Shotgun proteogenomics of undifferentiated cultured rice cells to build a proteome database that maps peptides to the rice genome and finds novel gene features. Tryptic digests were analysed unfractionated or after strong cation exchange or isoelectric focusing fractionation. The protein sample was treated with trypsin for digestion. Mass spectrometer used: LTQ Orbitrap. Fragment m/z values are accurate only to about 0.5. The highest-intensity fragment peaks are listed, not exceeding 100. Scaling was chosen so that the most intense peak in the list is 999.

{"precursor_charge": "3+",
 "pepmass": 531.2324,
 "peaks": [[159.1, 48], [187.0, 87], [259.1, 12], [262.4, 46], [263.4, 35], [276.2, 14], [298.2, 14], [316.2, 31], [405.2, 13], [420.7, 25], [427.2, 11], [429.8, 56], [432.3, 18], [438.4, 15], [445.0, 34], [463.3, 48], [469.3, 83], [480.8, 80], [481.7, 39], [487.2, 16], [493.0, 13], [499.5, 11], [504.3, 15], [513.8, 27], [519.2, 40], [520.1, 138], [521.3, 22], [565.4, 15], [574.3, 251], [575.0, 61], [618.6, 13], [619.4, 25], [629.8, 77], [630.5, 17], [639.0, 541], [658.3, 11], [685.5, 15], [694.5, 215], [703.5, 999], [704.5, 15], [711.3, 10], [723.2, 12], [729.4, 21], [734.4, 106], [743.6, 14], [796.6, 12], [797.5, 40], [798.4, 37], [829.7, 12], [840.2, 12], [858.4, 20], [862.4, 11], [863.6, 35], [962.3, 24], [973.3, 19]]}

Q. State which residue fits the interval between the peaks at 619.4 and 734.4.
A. gap=115.0; residue=aspartate (D); residue mass=115.0

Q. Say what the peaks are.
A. 520.1 y4; 619.4 y5; 734.4 y6; 962.3 y8; 574.3 y10++; 639.0 y11++; 703.5 y12++; 469.3 y12+++; 187.0 b2; 316.2 b3; 445.0 b4; 729.4 b7; 858.4 b8; 429.8 b8++; 629.8 y11-H2O++; 694.5 y12-H2O++; 159.1 a2; 521.3 y4 iso1

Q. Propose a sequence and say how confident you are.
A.
- DAEEGKVEDVDEEK - secure